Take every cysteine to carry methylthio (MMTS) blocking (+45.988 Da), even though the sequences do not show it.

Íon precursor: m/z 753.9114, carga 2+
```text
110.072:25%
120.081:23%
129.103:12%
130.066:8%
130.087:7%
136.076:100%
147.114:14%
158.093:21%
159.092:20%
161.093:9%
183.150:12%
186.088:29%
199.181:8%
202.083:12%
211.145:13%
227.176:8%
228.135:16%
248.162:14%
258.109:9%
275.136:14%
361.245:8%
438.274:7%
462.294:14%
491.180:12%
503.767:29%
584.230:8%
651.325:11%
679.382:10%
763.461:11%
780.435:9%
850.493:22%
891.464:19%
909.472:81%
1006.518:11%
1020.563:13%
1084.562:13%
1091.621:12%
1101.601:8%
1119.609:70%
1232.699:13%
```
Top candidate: IIVHTDTEPLINAA
Estimated probability: 0.99
PTMs: none | Matched intensity: 57% | Bonds covered: 8 of 13 | Peptide ends: one end was not made by the enzyme | Residues whose order the peaks leave open: V3-D6
Fragment ions:
| m/z | ion |
|---|---|
| 110.072 | imm H |
| 158.093 | int. NA-28 |
| 161.093 | y2 |
| 183.150 | int. PL-28 |
| 186.088 | int. NA |
| 199.181 | a2 |
| 211.145 | int. PL |
| 227.176 | b2 |
| 228.135 | int. IN |
| 258.109 | y3-17 |
| 275.136 | y3 |
| 438.274 | int. PLIN |
| 503.767 | b9^2+ |
| 679.382 | b6 |
| 780.435 | b7 |
| 891.464 | b8-18 |
| 909.472 | b8 |
| 1006.518 | b9 |
| 1091.621 | a10 |
| 1101.601 | b10-18 |
| 1119.609 | b10 |
| 1232.699 | b11 |

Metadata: Sample source (organism): Saccharomyces cerevisiae. The protein sample was treated with trypsin for digestion.